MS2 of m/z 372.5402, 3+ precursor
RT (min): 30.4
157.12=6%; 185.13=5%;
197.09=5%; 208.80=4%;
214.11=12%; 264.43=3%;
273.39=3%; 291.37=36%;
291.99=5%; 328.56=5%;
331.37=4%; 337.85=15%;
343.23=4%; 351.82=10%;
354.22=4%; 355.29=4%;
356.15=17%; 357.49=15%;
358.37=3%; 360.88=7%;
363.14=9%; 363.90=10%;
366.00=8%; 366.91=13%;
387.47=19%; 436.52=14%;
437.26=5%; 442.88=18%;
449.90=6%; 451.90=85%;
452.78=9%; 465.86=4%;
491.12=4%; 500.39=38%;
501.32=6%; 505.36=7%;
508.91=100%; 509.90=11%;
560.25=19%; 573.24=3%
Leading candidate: VNEVEELKR
Probability correct: 0.99
Mods: none | Monoisotopic mass: 1114.5982 Da | Error: +0.5 ppm | Cleavages seen: 5 of 8
Fragment annotation:
m/z 157.12: y1-H2O
m/z 197.09: b2-NH3
m/z 214.11: b2
m/z 273.39: y4++
m/z 337.85: y5++
m/z 343.23: b3
m/z 366.91: parent-H2O+++
m/z 387.47: y6++
m/z 442.88: y7-H2O++
m/z 451.90: y7++
m/z 508.91: y8++

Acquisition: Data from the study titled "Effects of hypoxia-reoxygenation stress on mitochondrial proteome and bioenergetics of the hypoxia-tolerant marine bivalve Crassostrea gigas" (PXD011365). Organism of origin: Magallana gigas. Experimental condition: material: gill mitochondria; extract: phosphoprotein-enriched mitochondrial proteins. Proteolytic enzyme: trypsin. Dissociation method: CID. Fragments were measured at unit resolution, so match them within 0.5 m/z.